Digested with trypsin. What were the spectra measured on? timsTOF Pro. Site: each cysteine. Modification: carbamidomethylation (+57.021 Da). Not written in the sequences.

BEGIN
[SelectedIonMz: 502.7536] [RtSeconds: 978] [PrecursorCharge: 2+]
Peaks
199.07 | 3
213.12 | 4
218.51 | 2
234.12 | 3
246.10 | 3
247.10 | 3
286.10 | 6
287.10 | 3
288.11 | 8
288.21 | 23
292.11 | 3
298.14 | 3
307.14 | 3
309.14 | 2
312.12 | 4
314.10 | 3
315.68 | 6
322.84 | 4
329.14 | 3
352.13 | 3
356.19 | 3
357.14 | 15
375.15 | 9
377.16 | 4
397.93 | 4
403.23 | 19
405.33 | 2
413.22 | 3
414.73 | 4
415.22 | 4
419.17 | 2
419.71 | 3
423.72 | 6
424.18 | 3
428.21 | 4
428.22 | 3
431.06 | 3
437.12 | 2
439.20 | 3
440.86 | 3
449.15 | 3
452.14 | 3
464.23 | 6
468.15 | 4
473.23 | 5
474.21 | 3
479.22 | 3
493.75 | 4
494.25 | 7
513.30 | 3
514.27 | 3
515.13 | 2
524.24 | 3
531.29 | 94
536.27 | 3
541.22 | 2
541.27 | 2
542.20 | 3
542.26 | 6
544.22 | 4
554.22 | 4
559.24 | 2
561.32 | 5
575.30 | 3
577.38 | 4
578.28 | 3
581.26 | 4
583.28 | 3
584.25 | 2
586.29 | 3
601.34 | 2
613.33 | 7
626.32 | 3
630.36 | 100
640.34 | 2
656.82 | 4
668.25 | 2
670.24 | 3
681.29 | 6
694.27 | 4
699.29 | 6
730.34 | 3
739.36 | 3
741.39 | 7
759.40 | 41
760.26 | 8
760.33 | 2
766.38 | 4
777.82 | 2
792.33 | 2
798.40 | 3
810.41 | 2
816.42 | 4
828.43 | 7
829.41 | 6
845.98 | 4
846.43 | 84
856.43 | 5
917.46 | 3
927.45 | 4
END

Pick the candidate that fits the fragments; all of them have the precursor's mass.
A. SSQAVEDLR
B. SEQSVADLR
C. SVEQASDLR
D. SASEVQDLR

Choice D (SASEVQDLR). For the b and y ions, the match counts are 4 for A, 3 for B, 3 for C and 12 for D.

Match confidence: almost certain
Fragment assignments: y2 at 288.21, y3 at 403.23, y4 at 531.29, y5 at 630.36, y5++ at 315.68, y6 at 759.40, y7 at 846.43, y7++ at 423.72, y8 at 917.46, b3 at 246.10, b4 at 375.15, b5 at 474.21, y4-NH3 at 514.27, y5-NH3 at 613.33, y6-H2O at 741.39, y7-H2O at 828.43, y7-NH3 at 829.41, b4-H2O at 357.14, b7-H2O at 699.29, parent-H2O++ at 493.75, parent-NH3++ at 494.25